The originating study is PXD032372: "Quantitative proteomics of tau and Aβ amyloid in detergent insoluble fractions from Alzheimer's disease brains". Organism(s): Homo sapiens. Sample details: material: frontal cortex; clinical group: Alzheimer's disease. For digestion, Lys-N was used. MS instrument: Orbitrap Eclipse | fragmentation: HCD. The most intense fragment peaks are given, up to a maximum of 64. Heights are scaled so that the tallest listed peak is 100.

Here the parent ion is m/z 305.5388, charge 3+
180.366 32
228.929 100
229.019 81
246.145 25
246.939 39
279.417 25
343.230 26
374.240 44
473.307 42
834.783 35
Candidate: KTLVVKVQ (75%); or KTIVLVKN (20%)
Another sequence also explains some of the peaks.
Neutral mass: 913.595 Da
Peaks accounted for (first sequence):
- 374.240: y3
- 473.307: y4
- 343.230: b3
- 246.145: y2